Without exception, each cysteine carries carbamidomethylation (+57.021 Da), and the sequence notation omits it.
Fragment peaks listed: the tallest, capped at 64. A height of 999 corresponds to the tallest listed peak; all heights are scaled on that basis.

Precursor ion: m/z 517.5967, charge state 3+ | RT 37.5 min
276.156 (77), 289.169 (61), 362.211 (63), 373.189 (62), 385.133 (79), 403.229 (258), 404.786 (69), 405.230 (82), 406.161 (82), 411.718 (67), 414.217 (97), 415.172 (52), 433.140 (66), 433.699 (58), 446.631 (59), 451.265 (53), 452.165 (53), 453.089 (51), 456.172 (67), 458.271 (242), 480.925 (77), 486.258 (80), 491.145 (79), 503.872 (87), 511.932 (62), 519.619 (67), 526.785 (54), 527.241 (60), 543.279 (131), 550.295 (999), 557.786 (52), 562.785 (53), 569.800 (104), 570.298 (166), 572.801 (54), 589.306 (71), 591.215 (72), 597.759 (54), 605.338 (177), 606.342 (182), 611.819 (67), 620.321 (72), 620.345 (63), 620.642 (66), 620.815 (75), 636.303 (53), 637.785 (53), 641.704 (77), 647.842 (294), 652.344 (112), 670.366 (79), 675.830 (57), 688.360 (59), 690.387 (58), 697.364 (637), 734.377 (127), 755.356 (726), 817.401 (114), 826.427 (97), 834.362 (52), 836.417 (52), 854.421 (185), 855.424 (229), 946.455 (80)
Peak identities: 403.229: y3 +IDR; 550.295: y4 +F; 697.364: y5 +F; 486.258: b4; 543.279: b5 +G; 755.356: b7 +PD; 854.421: b8 +V; 836.417: b8-H2O; 826.427: a8; 511.932: prec-NH3 3+; 385.133: int. DGPD
Proposed peptides: {"KIEDGPDVFFIDR": "high, 99%"}
PTMs: none | Elemental formula: C71H107N17O22 | Theoretical neutral mass: 1549.7777 Da | Matched intensity: 42% | Bonds covered: 6 of 12 | Protein: 3-isopropylmalate dehydratase large subunit (leuC, A0AAC9CYC9) | Location: 17-29 | Neutral mass: 1549.768 Da

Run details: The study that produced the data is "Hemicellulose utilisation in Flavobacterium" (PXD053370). This sample is of Flavobacterium sp. F52 origin. Protein digestion was performed with trypsin. Instrument: Orbitrap Fusion.